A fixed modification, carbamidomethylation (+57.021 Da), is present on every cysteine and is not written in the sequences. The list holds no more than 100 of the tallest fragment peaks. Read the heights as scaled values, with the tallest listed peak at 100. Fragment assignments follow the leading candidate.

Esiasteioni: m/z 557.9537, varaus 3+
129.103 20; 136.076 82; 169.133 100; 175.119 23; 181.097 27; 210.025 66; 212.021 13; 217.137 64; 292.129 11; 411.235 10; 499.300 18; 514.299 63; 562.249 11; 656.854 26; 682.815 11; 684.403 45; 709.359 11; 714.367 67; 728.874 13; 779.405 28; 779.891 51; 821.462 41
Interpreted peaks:
175.119 y1
514.299 y4
684.403 y6
821.462 y7
411.235 y7++
656.854 y11++
714.367 y12++
779.891 y13++
217.137 a2
136.076 Y immonium
Assignment: LMDYAEKHGIPIER
Probability correct: 0.99
Chemical formula: C74H118N20O22S
Share of listed intensity explained: 59%
Backbone bonds with an ion: 7 of 13
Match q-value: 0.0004
Protein match: Argininosuccinate synthase (argG, P59604)
Location: 157-170
Protein's organism: Pseudomonas putida
Precursor neutral mass: 1670.839 Da
Stretches of unproven order: Y4-K7, G9-I10, P11-E13

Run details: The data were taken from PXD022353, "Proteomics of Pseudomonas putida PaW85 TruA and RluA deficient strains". The sample comes from Pseudomonas putida KT2440. Sample details: strain: PaW85 (KT2440 isogenic); material: whole cells; genotype: wild type; medium: M9 glucose + casamino acids; time: mid-log phase. The sample was digested using trypsin. Note that the instrument was LTQ Orbitrap XL.